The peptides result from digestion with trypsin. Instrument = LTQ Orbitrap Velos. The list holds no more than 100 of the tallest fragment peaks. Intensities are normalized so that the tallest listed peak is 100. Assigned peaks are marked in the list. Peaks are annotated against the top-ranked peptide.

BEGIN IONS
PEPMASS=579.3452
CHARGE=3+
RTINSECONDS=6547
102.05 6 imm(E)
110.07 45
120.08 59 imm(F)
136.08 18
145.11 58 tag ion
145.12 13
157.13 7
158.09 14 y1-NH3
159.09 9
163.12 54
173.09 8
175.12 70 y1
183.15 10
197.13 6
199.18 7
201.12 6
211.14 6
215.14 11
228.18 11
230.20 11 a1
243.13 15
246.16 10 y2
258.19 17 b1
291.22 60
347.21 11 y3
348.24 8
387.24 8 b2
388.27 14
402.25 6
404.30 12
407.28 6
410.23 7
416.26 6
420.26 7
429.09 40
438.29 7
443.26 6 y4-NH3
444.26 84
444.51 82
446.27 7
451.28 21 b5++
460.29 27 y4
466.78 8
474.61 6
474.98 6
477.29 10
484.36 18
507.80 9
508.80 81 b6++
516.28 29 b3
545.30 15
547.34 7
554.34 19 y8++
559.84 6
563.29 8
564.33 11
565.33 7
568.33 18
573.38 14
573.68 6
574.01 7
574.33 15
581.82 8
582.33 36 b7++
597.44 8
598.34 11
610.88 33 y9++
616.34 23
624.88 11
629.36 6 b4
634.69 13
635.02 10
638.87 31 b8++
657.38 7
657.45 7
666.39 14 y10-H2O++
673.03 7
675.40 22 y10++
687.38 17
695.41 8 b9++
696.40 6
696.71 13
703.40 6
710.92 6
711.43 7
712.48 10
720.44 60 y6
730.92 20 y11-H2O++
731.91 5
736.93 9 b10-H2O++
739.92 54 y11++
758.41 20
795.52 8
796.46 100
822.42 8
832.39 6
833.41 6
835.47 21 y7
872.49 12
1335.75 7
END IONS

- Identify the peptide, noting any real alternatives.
  [iTRAQ4plex]-IEEIK[iTRAQ4plex]DFLLTAR, confident, 99%

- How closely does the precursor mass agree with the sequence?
  The m/z should be 579.3447 in theory, so the error is +0.8 ppm.